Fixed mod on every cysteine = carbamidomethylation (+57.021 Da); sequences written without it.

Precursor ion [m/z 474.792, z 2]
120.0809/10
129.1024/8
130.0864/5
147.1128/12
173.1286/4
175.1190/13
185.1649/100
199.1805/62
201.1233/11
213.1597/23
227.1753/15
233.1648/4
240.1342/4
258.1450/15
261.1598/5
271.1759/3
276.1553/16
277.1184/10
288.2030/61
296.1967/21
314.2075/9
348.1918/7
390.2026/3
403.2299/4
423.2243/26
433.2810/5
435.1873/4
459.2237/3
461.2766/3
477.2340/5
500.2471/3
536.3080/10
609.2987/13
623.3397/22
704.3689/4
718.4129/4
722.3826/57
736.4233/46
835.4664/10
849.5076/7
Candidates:
1) VILSLFEK | very high, 99%
Monoisotopic mass: 947.5692 Da
Matched intensity: 72%
Backbone bonds with an ion: 7 of 7
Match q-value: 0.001
Precursor neutral mass: 947.569 Da
Peak assignments: a2 185.1649, internal IL-CO 199.1805, y6 736.4233, y3 423.2243, b2 213.1597, y5 623.3397, internal ILS-H2O 296.1967, y2 276.1553, internal IL 227.1753, y2-H2O 258.1450, y1 147.1128, internal LS 201.1233, imm F 120.0809, internal FE 277.1184, y4 536.3080, internal ILS 314.2075, y1-H2O 129.1024, y7 849.5076, internal SLF 348.1918, y1-NH3 130.0864, internal LF 261.1598, internal SLFE 477.2340, internal LF-CO 233.1648, y6-H2O 718.4129, internal LS-CO 173.1286, internal LFE 390.2026, internal LSLF 461.2766

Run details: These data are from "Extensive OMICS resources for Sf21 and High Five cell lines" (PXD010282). Organisms in this study: Spodoptera frugiperda and Trichoplusia ni. Protease: trypsin. These are deconvoluted peaks, so an ion of higher charge, the precursor included, can appear at its 1+ m/z.